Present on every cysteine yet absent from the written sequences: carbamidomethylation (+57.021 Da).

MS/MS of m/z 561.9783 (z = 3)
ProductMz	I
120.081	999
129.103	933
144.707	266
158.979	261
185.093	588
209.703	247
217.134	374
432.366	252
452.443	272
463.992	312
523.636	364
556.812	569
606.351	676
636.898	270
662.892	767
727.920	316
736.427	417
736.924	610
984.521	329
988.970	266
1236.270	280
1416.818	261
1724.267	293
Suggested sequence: DPFLVKGANKLYRY
Conf.: 0.90
Error: -0.8 ppm
Intensity explained: 57%
Bonds covered: 6 of 13
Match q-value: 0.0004
Source protein: [histone H3]-lysine(4) N-trimethyltransferase (LOC113503142, A0A7E5WK94)
Residues: 28-41
Organism: Trichoplusia ni
Precursor neutral mass: 1682.913 Da
Peak identities:
120.081  F immonium
185.093  a(2)
523.636  y(13)+++
556.812  y(9)++
606.351  y(10)++
662.892  y(11)++
727.920  y(12)-NH3++
736.427  y(12)++
736.924  y(12)++ isotope
984.521  y(8)

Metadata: The material is from Trichoplusia ni. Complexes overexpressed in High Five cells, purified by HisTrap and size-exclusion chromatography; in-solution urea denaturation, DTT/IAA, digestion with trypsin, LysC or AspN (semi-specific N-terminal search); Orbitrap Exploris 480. Sample details: strain: High Five cells; material: purified recombinant human UBR4/KCMF1/CALM1 complex with copurified insect proteins; extract: HisTrap affinity and size-exclusion purification. The proteins were cleaved with Asp-N. Fragmentation was carried out by HCD, with Orbitrap Exploris 480 as the instrument.